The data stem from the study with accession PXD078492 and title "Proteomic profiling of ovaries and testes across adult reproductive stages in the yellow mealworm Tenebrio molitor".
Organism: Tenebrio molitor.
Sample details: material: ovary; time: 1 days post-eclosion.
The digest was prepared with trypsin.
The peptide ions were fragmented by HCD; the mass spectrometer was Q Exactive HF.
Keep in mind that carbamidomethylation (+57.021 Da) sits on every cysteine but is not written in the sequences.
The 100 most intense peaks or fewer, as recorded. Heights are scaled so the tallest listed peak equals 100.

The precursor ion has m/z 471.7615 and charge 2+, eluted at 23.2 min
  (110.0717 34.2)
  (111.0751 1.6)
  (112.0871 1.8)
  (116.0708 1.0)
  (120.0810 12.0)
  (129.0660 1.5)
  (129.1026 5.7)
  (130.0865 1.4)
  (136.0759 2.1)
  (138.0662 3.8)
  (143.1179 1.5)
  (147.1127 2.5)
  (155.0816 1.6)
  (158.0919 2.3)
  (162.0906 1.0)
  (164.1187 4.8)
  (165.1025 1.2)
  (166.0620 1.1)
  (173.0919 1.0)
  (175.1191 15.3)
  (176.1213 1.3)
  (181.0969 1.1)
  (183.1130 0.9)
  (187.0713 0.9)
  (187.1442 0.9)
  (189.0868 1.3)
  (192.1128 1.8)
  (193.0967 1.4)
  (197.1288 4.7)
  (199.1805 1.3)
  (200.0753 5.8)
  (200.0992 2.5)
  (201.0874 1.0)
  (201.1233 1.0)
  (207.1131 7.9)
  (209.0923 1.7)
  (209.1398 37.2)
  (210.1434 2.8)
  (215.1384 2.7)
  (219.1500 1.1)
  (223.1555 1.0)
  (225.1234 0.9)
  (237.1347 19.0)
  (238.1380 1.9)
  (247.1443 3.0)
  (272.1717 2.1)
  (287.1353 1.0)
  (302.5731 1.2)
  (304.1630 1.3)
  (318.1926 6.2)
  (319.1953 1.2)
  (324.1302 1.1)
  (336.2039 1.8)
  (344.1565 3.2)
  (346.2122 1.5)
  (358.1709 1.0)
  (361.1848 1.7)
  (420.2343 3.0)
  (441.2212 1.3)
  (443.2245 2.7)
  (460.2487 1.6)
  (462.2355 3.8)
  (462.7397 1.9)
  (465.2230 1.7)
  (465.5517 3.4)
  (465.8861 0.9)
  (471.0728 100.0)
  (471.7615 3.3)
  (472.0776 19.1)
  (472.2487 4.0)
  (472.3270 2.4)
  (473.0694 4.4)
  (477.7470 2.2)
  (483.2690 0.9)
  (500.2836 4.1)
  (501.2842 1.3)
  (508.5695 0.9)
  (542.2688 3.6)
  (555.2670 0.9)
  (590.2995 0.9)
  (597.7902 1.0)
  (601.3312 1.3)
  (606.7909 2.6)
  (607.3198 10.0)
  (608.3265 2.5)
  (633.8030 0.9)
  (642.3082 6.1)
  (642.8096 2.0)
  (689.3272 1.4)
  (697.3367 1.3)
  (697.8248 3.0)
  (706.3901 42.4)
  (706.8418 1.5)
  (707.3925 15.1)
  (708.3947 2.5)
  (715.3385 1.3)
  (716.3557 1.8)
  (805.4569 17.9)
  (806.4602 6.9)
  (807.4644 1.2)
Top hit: HVVFVGER (firm)
Modifications: none; Calculated mass: 941.5083 Da; Share of listed intensity explained: 50%; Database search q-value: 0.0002; Protein match: Nuclear inhibitor of protein phosphatase 1 (GEV33_009855, A0A8J6HEK1); Taxon: Tenebrio molitor
Ion assignments: y1 175.1191; y2 304.1630; y3 361.1848; y4 460.2487; y5 607.3198; y6 706.3901; y7 805.4569; b2 237.1347; b3 336.2039; b4 483.2690; y1-17 158.0919; y2-17 287.1353; y3-17 344.1565; y4-17 443.2245; y5-17 590.2995; b3-18 318.1926; a2 209.1398; prec^2 471.7615; internal GE 187.0713; internal VF-28 219.1500; internal VF 247.1443; internal VVF 346.2122; imm. H 110.0717; imm. R-17 112.0871; imm. F 120.0810; imm. H 13C 111.0751; y1 13C 176.1213; a2 13C 210.1434; b2 13C 238.1380; b3-18 13C 319.1953; y5 13C 608.3265; y6 13C 707.3925; y6 13C2 708.3947; y7 13C 806.4602; y7 13C2 807.4644